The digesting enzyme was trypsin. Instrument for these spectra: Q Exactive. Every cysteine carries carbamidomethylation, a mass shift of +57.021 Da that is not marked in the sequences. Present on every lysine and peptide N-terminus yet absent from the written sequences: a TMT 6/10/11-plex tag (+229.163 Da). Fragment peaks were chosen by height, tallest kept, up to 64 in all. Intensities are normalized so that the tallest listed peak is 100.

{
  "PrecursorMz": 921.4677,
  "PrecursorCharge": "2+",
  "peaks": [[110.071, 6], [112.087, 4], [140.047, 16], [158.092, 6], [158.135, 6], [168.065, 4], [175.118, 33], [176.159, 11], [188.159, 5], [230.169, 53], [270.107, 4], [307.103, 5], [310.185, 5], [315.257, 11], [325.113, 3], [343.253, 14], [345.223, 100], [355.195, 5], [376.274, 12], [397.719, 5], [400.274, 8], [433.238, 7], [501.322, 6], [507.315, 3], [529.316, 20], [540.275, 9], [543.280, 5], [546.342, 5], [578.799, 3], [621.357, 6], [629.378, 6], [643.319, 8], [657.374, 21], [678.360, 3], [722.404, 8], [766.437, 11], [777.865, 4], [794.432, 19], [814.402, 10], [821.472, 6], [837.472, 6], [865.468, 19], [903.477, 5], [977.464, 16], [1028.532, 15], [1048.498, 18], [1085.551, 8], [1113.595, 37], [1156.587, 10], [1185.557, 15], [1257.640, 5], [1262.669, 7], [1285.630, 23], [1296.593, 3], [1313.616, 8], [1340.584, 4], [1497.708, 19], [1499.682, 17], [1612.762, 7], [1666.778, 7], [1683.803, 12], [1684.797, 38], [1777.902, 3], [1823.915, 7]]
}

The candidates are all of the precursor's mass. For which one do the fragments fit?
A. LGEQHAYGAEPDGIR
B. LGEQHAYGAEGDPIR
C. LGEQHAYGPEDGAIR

Chosen: A (LGEQHAYGAEPDGIR). b and y ions that find a matching peak: 23 for A, 21 for B and 17 for C.

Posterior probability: 99%
Marked peaks:
y_3 345.223
intact tag 230.169
y_1 175.118
b_10 1285.630
b_4 657.374
b_3 529.316
b_6 865.468
b_5 794.432
b_12 1497.708
y_10 1048.498
y_14 1499.682
y_9 977.464
b_7 1028.532
y_11 1185.557
b_1 343.253
a_1 315.257
a_5 766.437
b_9 1156.587
y_8 814.402
y_5-NH3 540.275
b_8 1085.551
y_12 1313.616
b_2 400.274
b_10 2+ 643.319
a_4 629.378
a_3 501.322
y_1-NH3 158.092
immonium H 110.071
a_6 837.472
b_8 2+ 543.280
a_10 1257.640
int PDG 270.107
b_13 2+ 777.865
immonium R-NH3 112.087
b_9 2+ 578.799
y_12-NH3 1296.593